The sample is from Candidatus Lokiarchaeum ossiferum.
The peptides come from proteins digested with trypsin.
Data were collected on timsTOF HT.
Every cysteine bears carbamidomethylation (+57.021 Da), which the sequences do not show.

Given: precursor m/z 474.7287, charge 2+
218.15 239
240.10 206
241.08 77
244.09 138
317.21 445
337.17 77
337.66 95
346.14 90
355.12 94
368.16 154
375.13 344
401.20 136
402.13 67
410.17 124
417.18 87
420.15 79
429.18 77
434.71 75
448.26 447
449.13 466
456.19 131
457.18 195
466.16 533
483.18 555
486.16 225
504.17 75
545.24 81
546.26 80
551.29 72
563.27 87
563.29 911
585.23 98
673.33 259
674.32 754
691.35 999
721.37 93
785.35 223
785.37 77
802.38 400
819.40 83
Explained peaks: 218.15 [y2] | 240.10 [b2-H2O] | 244.09 [QD internal] | 317.21 [y3] | 337.17 [y6-H2O^2+] | 337.66 [y6-NH3^2+] | 368.16 [b3-H2O] | 375.13 [QDM internal] | 401.20 [y7-H2O^2+] | 448.26 [y4] | 483.18 [b4-H2O] | 546.26 [y5-NH3] | 563.29 [y5] | 673.33 [y6-H2O] | 674.32 [y6-NH3] | 691.35 [y6] | 802.38 [y7-NH3] | 819.40 [y7]
Proposed sequence: EQQDMVAK
Estimated probability: 0.99
Also possible: -
Chemical formula: C38H65N11O15S
Mass error: +4.9 ppm
Bonds covered: 6 of 7
Organism: Candidatus Lokiarchaeum
Stretches of unproven order: A7-K8